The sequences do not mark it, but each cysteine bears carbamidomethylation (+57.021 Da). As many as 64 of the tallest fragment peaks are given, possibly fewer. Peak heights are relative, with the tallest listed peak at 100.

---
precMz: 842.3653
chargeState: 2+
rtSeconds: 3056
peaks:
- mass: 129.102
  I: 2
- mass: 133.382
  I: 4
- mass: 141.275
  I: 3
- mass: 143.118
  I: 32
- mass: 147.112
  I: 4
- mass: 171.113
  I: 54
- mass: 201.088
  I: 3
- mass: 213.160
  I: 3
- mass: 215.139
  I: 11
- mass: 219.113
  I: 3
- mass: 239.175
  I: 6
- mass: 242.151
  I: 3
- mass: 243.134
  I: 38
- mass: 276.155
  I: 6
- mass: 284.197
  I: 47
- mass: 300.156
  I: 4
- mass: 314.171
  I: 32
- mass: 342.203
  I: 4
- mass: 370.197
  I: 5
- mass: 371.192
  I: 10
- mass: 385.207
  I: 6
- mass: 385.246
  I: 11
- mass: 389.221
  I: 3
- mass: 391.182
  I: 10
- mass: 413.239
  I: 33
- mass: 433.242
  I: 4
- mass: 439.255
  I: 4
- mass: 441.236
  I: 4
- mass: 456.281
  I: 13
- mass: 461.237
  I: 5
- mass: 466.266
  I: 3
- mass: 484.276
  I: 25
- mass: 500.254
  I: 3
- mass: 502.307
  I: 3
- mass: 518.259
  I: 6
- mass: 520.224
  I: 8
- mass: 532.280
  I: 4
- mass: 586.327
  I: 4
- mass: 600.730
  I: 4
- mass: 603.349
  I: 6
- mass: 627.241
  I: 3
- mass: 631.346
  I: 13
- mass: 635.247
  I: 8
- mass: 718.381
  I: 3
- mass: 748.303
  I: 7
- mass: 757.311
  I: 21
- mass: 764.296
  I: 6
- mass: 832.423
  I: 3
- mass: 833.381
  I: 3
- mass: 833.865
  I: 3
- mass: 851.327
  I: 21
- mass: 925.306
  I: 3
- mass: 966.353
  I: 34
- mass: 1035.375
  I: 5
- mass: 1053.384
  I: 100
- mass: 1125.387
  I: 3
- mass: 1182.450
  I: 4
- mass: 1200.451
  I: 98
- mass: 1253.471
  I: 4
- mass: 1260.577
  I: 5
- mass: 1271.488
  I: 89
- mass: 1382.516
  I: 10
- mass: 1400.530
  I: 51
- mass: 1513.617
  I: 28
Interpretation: AVLEAFSDSEDEDEK
Confidence in the match: 99%
Mods: none
Elemental formula: C70H106N16O32
Precursor error: +0.1 ppm
Explained intensity: 90%
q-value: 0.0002
Neutral mass: 1682.716 Da
Order taken from the database: A1-V2
Assigned peaks: {"y1-H2O": 129.10, "a2": 143.12, "y1": 147.11, "b2": 171.11, "internal EA": 201.09, "internal VL": 213.16, "internal LE-CO": 215.14, "internal AF": 219.11, "internal LE": 243.13, "y2": 276.16, "b3": 284.20, "internal LEA": 314.17, "internal VLE": 342.20, "a4": 385.25, "y3": 391.18, "b4": 413.24, "a5": 456.28, "internal LEAF": 461.24, "b5-H2O": 466.27, "b5": 484.28, "y4": 520.22, "y10++": 600.73, "a6": 603.35, "y11-H2O++": 627.24, "b6": 631.35, "y5": 635.25, "b7": 718.38, "y13-H2O++": 748.30, "y13++": 757.31, "y6": 764.30, "y7": 851.33, "y8": 966.35, "y9-H2O": 1035.38, "y9": 1053.38, "y10-H2O": 1182.45, "y10": 1200.45, "y11-H2O": 1253.47, "y11": 1271.49, "y12-H2O": 1382.52, "y12": 1400.53, "y13": 1513.62}

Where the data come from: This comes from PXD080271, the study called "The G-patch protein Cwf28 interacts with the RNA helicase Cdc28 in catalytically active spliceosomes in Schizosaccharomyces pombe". The analysed material came from Schizosaccharomyces pombe. Sample details: strain: h- cwf28-TAP::KanMX4; genotype: Cwf28 C-terminally TAP-tagged; material: tandem affinity purification eluate from cells; treatment: bait: Cwf28-TAP; medium: YE + 5S, 32 °C; extract: tandem affinity purification, tryptic digest. Enzyme used for proteolysis: trypsin. Mass spectrometer: LTQ Orbitrap Elite. Fragmentation method: HCD.